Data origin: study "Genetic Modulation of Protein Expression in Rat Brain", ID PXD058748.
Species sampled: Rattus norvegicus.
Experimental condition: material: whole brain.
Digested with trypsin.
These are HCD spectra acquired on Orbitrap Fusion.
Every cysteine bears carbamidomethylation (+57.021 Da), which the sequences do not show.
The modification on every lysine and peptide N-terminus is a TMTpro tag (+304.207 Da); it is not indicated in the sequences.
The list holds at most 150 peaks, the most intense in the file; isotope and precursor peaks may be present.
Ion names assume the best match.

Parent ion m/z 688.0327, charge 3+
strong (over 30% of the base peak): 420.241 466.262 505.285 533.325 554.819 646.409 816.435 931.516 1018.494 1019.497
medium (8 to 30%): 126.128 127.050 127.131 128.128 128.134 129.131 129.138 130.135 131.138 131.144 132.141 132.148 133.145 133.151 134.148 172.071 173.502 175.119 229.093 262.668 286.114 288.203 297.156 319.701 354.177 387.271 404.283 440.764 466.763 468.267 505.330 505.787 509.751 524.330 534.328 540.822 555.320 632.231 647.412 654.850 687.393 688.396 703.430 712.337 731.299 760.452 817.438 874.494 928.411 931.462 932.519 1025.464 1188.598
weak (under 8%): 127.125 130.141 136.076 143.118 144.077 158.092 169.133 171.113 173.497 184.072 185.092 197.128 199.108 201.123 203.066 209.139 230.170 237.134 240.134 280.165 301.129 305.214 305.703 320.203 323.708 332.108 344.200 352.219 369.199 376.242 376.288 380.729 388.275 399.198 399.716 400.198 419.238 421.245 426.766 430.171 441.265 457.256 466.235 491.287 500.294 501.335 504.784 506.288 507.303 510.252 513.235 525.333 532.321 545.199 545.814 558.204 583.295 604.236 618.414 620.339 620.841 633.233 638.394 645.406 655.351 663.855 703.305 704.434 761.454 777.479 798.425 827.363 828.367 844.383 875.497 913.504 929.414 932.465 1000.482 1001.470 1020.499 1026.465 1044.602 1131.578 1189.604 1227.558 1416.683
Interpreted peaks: 1018.494 (y8) | 533.325 (b2) | 420.241 (b1) | 646.409 (b3) | 931.516 (b7) | 816.435 (y6) | 1019.497 (y8 M+1) | 175.119 (y1) | 524.330 (y4) | 760.452 (b5) | 931.462 (y7) | 703.430 (b4) | 387.271 (y3) | 874.494 (b6) | 288.203 (y2) | 229.093 (int GGN) | 262.668 (y4^2) | 172.071 (int GN) | 127.131 (reporter ion) | 126.128 (reporter ion) | 286.114 (int GGNG) | 505.330 (a2) | 133.145 (reporter ion) | 817.438 (y6 M+1) | 128.134 (reporter ion) | 932.519 (b7 M+1) | 130.135 (reporter ion) | 131.144 (reporter ion) | 128.128 (reporter ion) | 131.138 (reporter ion) | 129.138 (reporter ion) | 132.141 (reporter ion) | 133.151 (reporter ion) | 132.148 (reporter ion) | 129.131 (reporter ion) | 647.412 (b3 M+1) | 1188.598 (y10) | 534.328 (b2 M+1) | 134.148 (reporter ion) | 509.751 (y8^2) | 127.125 (reporter ion) | 130.141 (reporter ion) | 143.118 (int LG-CO) | 932.465 (y7 M+1) | 798.425 (y6-H2O) | 1131.578 (y9) | 237.134 (int HV) | 203.066 (int SD) | 171.113 (int LG) | 761.454 (b5 M+1) | 332.108 (int SDE) | 136.076 (imm. Y) | 305.214 (whole tag) | 525.333 (y4 M+1) | 618.414 (a3) | 399.716 (y6-H2O^2) | 1416.683 (y13) | 301.129 (int YH) | 507.303 (y4-NH3) | 209.139 (int HV-CO) | 344.200 (y5^2) | 510.252 (y8^2 M+1) | 430.171 (int EYH) | 1020.499 (y8 M+2) | 875.497 (b6 M+1) | 913.504 (b7-H2O) | 1000.482 (y8-H2O) | 201.123 (int IS) | 144.077 (int GN-CO) | 1044.602 (b8) | 400.198 (int YHV) | 421.245 (b1 M+1) | 1189.604 (y10 M+1) | 388.275 (y3 M+1) | 545.199 (int DEYH) | 1001.470 (y8-NH3) | 158.092 (y1-NH3) | 704.434 (b4 M+1) | 466.235 (y7^2)
Leading candidate: DILGGNGISDEYHVIR
Estimated probability: 99%
Chemical formula: C84[13C]7H145N23[15N]2O29
Theoretical neutral mass: 2061.0816 Da
Share of listed intensity explained: 61%
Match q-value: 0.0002
Residues whose order the peaks leave open: none